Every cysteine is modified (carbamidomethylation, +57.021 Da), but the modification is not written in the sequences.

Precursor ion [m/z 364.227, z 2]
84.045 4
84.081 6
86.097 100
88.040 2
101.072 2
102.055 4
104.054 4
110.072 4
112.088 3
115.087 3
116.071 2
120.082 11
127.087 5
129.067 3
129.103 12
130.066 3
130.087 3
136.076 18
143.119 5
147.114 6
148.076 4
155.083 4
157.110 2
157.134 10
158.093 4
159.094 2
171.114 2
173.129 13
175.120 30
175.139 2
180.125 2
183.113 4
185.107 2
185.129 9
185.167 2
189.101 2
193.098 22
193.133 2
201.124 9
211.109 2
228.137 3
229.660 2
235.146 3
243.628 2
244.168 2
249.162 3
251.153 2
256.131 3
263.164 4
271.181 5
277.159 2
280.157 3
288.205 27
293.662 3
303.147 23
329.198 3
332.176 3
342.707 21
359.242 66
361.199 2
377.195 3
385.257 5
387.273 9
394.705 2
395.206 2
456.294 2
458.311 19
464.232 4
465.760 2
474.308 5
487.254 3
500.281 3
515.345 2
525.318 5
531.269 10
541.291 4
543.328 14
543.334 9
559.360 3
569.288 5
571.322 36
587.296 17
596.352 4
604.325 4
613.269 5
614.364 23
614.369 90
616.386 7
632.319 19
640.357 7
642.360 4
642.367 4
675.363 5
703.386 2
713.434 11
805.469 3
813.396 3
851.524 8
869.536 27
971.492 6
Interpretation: LASAPLR [99%]
PTMs: none; Elemental formula: C32H58N10O9; Explained intensity: 28%; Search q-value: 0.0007; Protein match: Separin (ESPL1, Q14674); Taxon: Homo sapiens
Explained peaks: imm L/I (86.097), imm R-NH3 (112.088), y1-H2O (157.110), a2 (157.134), y1-NH3 (158.093), y1 (175.120), b2 (185.129), a3 (244.168), internal SAP (256.131), y5-H2O²⁺ (263.164), y2-NH3 (271.181), y2 (288.205), y3 (385.257), y4 (456.294), y5-H2O (525.318), y5 (543.328), y6-H2O (596.352), y6 (614.364)

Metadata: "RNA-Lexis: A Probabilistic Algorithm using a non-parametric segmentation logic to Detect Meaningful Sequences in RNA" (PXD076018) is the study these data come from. The material is from Homo sapiens. Proteins were subjected to digestion with trypsin. The mass spectrometer was Orbitrap Exploris 480. Fragments with a clear isotope pattern were recalculated as singly charged ions.